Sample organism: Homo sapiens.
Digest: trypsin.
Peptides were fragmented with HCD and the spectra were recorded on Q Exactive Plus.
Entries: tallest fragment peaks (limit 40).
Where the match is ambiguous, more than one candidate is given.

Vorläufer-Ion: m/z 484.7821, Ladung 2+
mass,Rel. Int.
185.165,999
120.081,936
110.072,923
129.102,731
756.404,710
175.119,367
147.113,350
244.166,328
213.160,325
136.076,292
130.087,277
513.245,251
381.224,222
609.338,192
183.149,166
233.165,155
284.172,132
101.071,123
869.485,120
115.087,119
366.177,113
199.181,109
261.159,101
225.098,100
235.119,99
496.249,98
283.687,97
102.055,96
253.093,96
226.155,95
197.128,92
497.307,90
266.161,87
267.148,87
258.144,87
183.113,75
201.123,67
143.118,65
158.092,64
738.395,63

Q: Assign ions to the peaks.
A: 185.165 a2 | 120.081 Imm-F | 110.072 Imm-H | 129.102 y1-H2O | 756.404 y6 | 147.113 y1 | 244.166 y2 | 213.160 b2 | 130.087 y1-NH3 | 513.245 FLDH internal | 381.224 y3 | 609.338 y5 | 233.165 LF-CO internal | 869.485 y7 | 366.177 LDH internal | 261.159 LF internal | 225.098 DH-CO internal | 235.119 HP internal | 496.249 y4 | 253.093 DH internal | 226.155 y2-H2O | 738.395 y6-H2O

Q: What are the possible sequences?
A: VLFLDHPK (confident, 99%)

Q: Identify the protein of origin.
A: RNA exonuclease 4 (REXO4, Q9GZR2), residues 334 to 341.

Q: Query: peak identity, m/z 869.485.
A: The peak at m/z 869.485 is the ion y7, which here means the last 7 residues (LFLDHPK), charge 1+.